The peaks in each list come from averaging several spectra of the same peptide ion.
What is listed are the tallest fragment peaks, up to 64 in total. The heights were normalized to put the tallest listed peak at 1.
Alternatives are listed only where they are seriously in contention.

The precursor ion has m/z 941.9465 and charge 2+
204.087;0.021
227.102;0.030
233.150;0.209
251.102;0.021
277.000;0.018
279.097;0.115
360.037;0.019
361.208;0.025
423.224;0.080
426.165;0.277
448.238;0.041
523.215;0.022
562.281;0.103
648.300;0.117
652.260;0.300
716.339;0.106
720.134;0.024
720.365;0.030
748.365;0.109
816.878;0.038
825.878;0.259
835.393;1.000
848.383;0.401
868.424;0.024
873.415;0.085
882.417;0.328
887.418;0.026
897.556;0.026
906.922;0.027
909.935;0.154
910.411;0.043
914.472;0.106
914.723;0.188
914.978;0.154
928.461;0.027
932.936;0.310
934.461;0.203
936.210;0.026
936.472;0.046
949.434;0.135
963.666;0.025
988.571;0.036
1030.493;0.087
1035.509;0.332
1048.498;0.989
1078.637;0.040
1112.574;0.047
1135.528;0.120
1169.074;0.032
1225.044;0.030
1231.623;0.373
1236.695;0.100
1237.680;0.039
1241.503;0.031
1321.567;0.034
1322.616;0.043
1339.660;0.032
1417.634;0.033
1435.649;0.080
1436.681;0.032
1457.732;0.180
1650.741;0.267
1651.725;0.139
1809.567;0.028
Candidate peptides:
* DYFPEPVTVSWNSGALT (99%)
PTMs: none
Molecular formula: C87H123N19O28
Monoisotopic mass: 1881.8785 Da
Cleavages seen: 12 of 16
Residues whose order the peaks leave open: D1-Y2, P6-V7, G14-A15, L16-T17
Marked peaks:
204.087;0.021 "n/a"
227.102;0.030 "internal-PE"
233.150;0.209 "y2"
251.102;0.021 "a2"
277.000;0.018 "n/a"
279.097;0.115 "b2"
360.037;0.019 "n/a"
361.208;0.025 "y4"
423.224;0.080 "internal-PEPV"
426.165;0.277 "b3"
448.238;0.041 "y5"
523.215;0.022 "b4"
562.281;0.103 "y6"
648.300;0.117 "n/a"
652.260;0.300 "b5"
716.339;0.106 "n/a"
720.134;0.024 "n/a"
720.365;0.030 "n/a"
748.365;0.109 "y7"
816.878;0.038 "n/a"
825.878;0.259 "n/a"
835.393;1.000 "y8"
848.383;0.401 "b7"
868.424;0.024 "n/a"
873.415;0.085 "n/a"
882.417;0.328 "n/a"
887.418;0.026 "n/a"
897.556;0.026 "n/a"
906.922;0.027 "n/a"
909.935;0.154 "n/a"
910.411;0.043 "n/a"
914.472;0.106 "n/a"
914.723;0.188 "n/a"
914.978;0.154 "n/a"
928.461;0.027 "n/a"
932.936;0.310 "precursor-H2O²⁺"
934.461;0.203 "y9"
936.210;0.026 "n/a"
936.472;0.046 "n/a"
949.434;0.135 "b8"
963.666;0.025 "n/a"
988.571;0.036 "n/a"
1030.493;0.087 "b9-H2O"
1035.509;0.332 "y10"
1048.498;0.989 "b9"
1078.637;0.040 "n/a"
1112.574;0.047 "n/a"
1135.528;0.120 "b10"
1169.074;0.032 "n/a"
1225.044;0.030 "n/a"
1231.623;0.373 "y12"
1236.695;0.100 "n/a"
1237.680;0.039 "n/a"
1241.503;0.031 "n/a"
1321.567;0.034 "n/a"
1322.616;0.043 "n/a"
1339.660;0.032 "n/a"
1417.634;0.033 "b12-H2O"
1435.649;0.080 "b12"
1436.681;0.032 "n/a"
1457.732;0.180 "y14"
1650.741;0.267 "b15"
1651.725;0.139 "b15 M+1"
1809.567;0.028 "n/a"

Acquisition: Tandem mass spectra were obtained by HCD.